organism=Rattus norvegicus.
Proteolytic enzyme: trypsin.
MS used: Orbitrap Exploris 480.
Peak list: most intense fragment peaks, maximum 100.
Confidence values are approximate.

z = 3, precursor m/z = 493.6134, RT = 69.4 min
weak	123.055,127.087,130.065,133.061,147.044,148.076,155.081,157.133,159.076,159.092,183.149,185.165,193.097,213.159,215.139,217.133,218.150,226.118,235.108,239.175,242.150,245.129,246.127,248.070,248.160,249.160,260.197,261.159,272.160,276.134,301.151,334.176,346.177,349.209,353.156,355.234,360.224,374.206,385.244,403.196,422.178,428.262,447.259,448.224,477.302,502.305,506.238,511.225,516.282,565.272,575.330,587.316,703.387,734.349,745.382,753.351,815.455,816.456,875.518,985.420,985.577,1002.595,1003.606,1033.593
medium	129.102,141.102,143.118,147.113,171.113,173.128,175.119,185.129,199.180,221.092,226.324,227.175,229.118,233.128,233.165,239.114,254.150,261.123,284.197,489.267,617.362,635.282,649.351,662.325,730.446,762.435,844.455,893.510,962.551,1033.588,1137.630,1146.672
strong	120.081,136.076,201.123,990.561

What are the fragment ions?
147.113 = y1, 360.224 = y3, 617.362 = y5, 730.446 = y6, 893.510 = y7, 447.259 = y7++, 1137.630 = y9, 229.118 = b2, 489.267 = b4, 990.561 = b8, 129.102 = y1-H2O, 844.455 = b7-H2O, 201.123 = a2, 199.180 = IL-CO internal, 217.133 = FP-CO internal, 227.175 = IL internal, 233.128 = PY-CO internal, 233.165 = LF-CO internal, 245.129 = FP internal, 261.123 = PY internal, 261.159 = LF internal, 374.206 = PYI internal, 502.305 = PYIK internal, 745.382 = PYIKEN internal, 120.081 = Imm-F, 136.076 = Imm-Y

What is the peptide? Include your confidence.
DILFPYIKENVK [0.99]
Further peaks fit a co-eluting peptide: YGLLASILGDKTTK, 3+, precursor 493.95. Ions: 221.092 = b2, 248.160 = y2, 334.176 = b3, 349.209 = y3, 477.302 = y4, 649.351 = y6, 762.435 = y7, 875.518 = y8, 962.551 = y9, 1033.588 = y10, 1146.672 = y11